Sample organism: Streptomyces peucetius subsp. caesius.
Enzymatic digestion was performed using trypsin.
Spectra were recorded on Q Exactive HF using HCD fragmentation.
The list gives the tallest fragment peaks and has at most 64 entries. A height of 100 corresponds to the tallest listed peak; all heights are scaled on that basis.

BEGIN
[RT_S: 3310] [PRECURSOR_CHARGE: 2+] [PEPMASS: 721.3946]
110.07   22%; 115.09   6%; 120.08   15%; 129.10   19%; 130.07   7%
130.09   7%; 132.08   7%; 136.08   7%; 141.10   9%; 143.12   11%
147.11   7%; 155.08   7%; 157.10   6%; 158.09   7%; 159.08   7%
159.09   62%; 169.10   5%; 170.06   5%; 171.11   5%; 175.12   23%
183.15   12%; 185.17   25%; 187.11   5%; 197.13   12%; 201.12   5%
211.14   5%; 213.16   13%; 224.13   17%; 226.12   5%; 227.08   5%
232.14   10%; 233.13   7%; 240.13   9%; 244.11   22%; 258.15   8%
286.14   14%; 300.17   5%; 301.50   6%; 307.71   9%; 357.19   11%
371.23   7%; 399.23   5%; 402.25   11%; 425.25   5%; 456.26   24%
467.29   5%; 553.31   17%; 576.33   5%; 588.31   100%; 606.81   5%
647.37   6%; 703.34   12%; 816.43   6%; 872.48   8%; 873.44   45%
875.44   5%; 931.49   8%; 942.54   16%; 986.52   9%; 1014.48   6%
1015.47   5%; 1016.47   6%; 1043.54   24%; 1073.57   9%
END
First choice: VLWGIGIDPNTTR (99%)
Modifications: none
Theoretical neutral mass: 1440.7725 Da
Explained intensity: 52%
Bonds covered: 8 of 12
Observed mass: 1440.775 Da
Annotated peaks: 588.31 is y5, 159.09 is imm(W), 873.44 is y8, 185.17 is a2, 1043.54 is y10, 456.26 is b4, 175.12 is y1, 244.11 is int(WG), 286.14 is int(GID), 213.16 is b2, 703.34 is y6, 143.12 is int(GI-CO), 986.52 is y9, 158.09 is y1-NH3, 816.43 is y7, 171.11 is int(GI), 606.81 is y11-NH3++, 399.23 is int(IGID)